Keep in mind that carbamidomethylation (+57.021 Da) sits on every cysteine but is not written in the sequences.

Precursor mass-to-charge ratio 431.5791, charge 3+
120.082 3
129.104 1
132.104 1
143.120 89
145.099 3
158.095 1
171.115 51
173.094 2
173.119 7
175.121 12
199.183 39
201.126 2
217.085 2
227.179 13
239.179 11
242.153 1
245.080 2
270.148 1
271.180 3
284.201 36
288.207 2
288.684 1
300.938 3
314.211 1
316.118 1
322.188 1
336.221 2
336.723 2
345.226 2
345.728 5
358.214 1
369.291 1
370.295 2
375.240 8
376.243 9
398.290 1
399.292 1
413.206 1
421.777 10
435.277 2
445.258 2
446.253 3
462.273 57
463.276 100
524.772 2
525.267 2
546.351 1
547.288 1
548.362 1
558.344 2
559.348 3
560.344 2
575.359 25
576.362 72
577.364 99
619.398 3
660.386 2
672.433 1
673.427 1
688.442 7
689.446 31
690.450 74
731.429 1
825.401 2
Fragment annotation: 120.08 is imm F, 158.10 is y1-NH3, 175.12 is y1, 199.18 is a2, 227.18 is b2, 413.21 is y6++, 524.77 is y8-H2O++, 525.27 is y8-NH3++, 547.29 is y4, 825.40 is y6
Best hit: ILQLFMDKER
Estimated confidence: high
Mods: none; Chemical formula: C58H97N15O16S; Monoisotopic mass: 1291.6958 Da; Precursor error: +15.2 ppm; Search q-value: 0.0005; Protein match: Nuclease SbcCD subunit C (CKN69_09355, A0A7Z8CXX8); Measured neutral mass: 1291.715 Da

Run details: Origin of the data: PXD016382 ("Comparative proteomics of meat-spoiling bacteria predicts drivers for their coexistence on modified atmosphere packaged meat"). The sample: material: bacterial cells; medium: meat simulation medium; time: exponential growth phase. The peptides come from proteins digested with trypsin. The instrument was Q Exactive HF-X, and the fragmentation method was HCD.